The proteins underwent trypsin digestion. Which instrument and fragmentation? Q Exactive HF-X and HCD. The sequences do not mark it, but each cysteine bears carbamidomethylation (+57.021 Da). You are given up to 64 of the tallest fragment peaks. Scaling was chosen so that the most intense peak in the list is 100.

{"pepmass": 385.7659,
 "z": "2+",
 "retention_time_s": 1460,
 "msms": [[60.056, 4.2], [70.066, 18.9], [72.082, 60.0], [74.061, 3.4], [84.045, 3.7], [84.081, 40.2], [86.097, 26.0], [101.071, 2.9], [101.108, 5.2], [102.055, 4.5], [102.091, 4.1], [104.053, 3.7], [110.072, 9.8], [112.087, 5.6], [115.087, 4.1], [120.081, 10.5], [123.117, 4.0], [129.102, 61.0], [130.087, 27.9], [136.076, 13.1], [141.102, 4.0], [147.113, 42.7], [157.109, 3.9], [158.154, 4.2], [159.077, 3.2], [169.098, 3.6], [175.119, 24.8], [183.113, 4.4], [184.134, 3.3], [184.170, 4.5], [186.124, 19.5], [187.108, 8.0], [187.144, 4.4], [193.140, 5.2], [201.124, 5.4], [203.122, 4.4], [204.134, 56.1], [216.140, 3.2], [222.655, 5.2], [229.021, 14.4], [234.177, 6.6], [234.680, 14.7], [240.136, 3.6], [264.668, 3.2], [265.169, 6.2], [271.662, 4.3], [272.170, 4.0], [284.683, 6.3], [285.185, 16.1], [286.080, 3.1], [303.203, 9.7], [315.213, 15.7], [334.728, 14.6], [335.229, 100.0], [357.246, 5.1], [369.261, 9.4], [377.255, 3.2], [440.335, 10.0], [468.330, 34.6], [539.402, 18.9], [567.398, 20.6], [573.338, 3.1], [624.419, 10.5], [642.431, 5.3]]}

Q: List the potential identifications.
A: RVLVVGK (prob. 95%)

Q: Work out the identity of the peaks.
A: 72.082 imm(V); 84.081 imm(K-17); 86.097 imm(L/I); 101.108 imm(K); 112.087 imm(R-17); 129.102 y1-18; 130.087 y1-17; 147.113 y1; 186.124 y2-18; 187.108 y2-17; 204.134 y2; 303.203 y3; 369.261 b3; 377.255 parent-17^2+; 440.335 a4; 468.330 b4; 539.402 a5; 567.398 b5; 624.419 b6

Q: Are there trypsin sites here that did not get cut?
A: 1 (after R1).

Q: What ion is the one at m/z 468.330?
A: m/z 468.330 is identified as b4, representing the first 4 residues (RVLV), charge 1+.

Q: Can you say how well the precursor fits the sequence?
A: From the calculated m/z, 385.7660, an error of -0.2 ppm follows.

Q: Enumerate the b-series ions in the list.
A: b3, b4, b5 and b6.